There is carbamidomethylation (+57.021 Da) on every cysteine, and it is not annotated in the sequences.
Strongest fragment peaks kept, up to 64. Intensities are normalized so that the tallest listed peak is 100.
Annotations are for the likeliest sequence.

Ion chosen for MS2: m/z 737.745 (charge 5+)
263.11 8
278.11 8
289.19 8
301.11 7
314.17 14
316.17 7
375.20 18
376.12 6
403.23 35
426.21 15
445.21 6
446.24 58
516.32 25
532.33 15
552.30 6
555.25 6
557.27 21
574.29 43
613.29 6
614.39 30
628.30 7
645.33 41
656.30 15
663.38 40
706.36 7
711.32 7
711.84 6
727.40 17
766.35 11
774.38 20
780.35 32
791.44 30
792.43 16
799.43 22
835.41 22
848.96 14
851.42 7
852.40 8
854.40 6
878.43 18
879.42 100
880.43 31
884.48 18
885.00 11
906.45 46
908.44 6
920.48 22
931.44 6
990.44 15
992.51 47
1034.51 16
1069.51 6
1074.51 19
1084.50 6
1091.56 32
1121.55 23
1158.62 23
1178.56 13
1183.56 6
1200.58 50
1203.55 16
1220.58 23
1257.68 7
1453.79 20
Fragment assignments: 375.20 y3, 446.24 y4, 574.29 y5, 645.33 y6, 774.38 y7, 990.44 y9, 1200.58 y11, 532.33 b5, 557.27 y5-NH3, 628.30 y6-NH3, 314.17 y6-H2O++, 1183.56 y11-NH3, 301.11 NAD internal
Candidate peptides:
#1 LHPLACEAYNADFDGDQM(ox)AIHVPLSEEAQAEAR (good, 90%)
Formula: C157H238N44O55S2
Calculated mass: 3683.6621 Da
Explained intensity: 25%
Source protein: DNA-directed RNA polymerase subunit beta' (rpoC, Q8DS47)
Species: Streptococcus mutans
Precursor neutral mass: 3683.689 Da
Probable co-eluting peptide: AMLEAVGSPVVMENGIPELKK (3+), giving 316.17 b3, 445.21 b4, 614.39 y5, 1158.62 y10

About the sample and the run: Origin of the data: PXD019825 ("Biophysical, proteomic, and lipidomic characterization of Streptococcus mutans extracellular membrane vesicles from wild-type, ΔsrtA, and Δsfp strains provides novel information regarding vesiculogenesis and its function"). Species: Streptococcus mutans serotype C. Digestion was done with trypsin. Acquisition instrument: Q Exactive HF.